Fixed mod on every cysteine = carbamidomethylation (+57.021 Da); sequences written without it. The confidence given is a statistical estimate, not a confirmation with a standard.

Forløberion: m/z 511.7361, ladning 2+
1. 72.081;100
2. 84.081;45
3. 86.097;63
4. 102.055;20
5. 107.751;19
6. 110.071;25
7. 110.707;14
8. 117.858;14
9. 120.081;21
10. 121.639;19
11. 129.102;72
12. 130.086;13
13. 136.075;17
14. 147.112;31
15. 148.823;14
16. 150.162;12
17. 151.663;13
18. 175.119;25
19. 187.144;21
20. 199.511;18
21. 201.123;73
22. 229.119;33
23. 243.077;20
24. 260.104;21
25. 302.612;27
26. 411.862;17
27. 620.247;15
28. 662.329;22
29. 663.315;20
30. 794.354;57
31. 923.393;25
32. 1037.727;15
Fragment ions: {"imm V": 72.08, "a2": 201.12, "y1-H2O": 129.10, "imm L/I": 86.10, "y6": 794.35, "imm K-NH3": 84.08, "b2": 229.12, "y1": 147.11, "y7": 923.39, "imm E": 102.06, "y5": 663.32, "y1-NH3": 130.09}
Call: VEMCNLEK (0.98)
Formula: C41H71N11O15S2
Monoisotopic mass: 1021.4573 Da
Matched intensity: 60%
Neutral mass: 1021.458 Da
Order taken from the database: C4-E7

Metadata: The sample analysed here came from Aspergillus brasiliensis CBS 101740. Conditions of this sample: strain: CBS 101740; material: conidia; treatment: untreated control; dose: 0 J/cm2. The peptides come from proteins digested with trypsin. MS instrument: Q Exactive HF.